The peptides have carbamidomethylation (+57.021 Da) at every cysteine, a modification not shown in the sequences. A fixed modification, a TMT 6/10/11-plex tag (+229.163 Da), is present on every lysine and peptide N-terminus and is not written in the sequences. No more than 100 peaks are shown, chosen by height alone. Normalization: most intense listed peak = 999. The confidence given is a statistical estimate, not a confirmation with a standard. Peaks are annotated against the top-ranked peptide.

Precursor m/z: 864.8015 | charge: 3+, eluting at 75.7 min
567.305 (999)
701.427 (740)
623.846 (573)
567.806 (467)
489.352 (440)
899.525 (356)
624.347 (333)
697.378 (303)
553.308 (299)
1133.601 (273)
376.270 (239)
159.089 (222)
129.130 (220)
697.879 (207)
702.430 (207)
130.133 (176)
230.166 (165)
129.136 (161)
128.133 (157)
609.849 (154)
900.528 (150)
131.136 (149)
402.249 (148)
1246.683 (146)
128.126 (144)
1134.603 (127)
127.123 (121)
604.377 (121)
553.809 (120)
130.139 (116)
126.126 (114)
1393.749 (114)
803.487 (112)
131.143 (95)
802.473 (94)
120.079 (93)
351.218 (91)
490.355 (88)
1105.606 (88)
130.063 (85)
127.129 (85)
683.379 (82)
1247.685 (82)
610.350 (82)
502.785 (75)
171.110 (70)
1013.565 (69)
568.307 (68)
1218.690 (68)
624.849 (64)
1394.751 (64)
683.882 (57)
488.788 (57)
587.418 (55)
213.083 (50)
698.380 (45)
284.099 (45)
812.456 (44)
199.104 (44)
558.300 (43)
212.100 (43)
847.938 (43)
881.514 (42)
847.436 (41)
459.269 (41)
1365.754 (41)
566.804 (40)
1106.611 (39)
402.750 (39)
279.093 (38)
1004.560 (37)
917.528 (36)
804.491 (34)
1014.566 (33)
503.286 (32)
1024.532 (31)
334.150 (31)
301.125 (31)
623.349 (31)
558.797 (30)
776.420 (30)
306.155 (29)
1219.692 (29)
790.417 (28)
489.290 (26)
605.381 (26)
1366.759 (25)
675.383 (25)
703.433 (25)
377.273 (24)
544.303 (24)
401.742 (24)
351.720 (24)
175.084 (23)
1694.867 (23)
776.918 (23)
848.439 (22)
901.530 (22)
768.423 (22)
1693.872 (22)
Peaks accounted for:
* 376.270 = y1 +K
* 489.352 = y2 +I
* 604.377 = y3 +D
* 701.427 = y4 +P
* 351.218 = y4^2+
* 802.473 = y5 +T
* 401.742 = y5^2+
* 899.525 = y6 +P
* 1013.565 = y7 +N
* 587.418 = b1 +K
* 803.487 = b3 +TD
* 402.249 = b3^2+
* 917.528 = b4 +N
* 459.269 = b4^2+
* 1004.560 = b5 +S
* 502.785 = b5^2+
* 1133.601 = b6 +E
* 567.305 = b6^2+
* 1246.683 = b7 +I
* 623.846 = b7^2+
* 1393.749 = b8 +F
* 697.378 = b8^2+
* 790.417 = b9^2+ +W
* 1693.872 = b10 +N
* 847.436 = b10^2+
* 881.514 = y6-H2O
* 558.300 = b6-H2O^2+
* 1105.606 = a6
* 1218.690 = a7
* 1365.754 = a8
* 171.110 = internal PT-CO
* 199.104 = internal PT
* 212.100 = internal NP
* 213.083 = internal PD
* 301.125 = internal WN
* 306.155 = internal FW-CO
* 334.150 = internal FW
* 120.079 = F immonium
* 159.089 = W immonium
* 230.166 = tag ion
* 126.126 = reporter ion
* 127.123 = reporter ion
* 127.129 = reporter ion
* 128.126 = reporter ion
* 128.133 = reporter ion
* 129.130 = reporter ion
* 129.136 = reporter ion
* 130.133 = reporter ion
* 130.139 = reporter ion
* 131.136 = reporter ion
* 131.143 = reporter ion
* 351.720 = y4^2+ isotope
* 377.273 = y1 isotope
* 402.750 = b3^2+ isotope
* 490.355 = y2 isotope
* 503.286 = b5^2+ isotope
* 558.797 = b6-H2O^2+ isotope
* 567.806 = b6^2+ isotope
* 568.307 = b6^2+ 2nd isotope
* 605.381 = y3 isotope
* 624.347 = b7^2+ isotope
* 624.849 = b7^2+ 2nd isotope
* 697.879 = b8^2+ isotope
* 698.380 = b8^2+ 2nd isotope
* 702.430 = y4 isotope
* 703.433 = y4 2nd isotope
* 804.491 = b3 isotope
* 847.938 = b10^2+ isotope
* 848.439 = b10^2+ 2nd isotope
* 900.528 = y6 isotope
* 901.530 = y6 2nd isotope
* 1014.566 = y7 isotope
* 1106.611 = a6 isotope
* 1134.603 = b6 isotope
* 1219.692 = a7 isotope
* 1247.685 = b7 isotope
* 1366.759 = a8 isotope
* 1394.751 = b8 isotope
* 1694.867 = b10 isotope
ID: KTDNSEIFWNPTPDIK
Est. probability: 99%
Calculated monoisotopic mass: 2591.4204 Da
Precursor mass error: -14.5 ppm
Explained intensity: 88%
Cleavages seen: 14 of 15
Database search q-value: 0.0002
Protein match: Oxysterol-binding protein-related protein 8 (Osbpl8, B9EJ86)
Protein positions: 649-664
Taxon: Mus musculus
Order not fixed by the main ion series: T2-D3

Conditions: The sample comes from Mus musculus. Experimental condition: run type: fraction series; material: striatum; mixed conditions: vehicle + L-dopa and sitagliptin + L-dopa; fraction: fraction 05. Proteins were digested with trypsin. MS/MS on Orbitrap Exploris 240, fragmentation by HCD.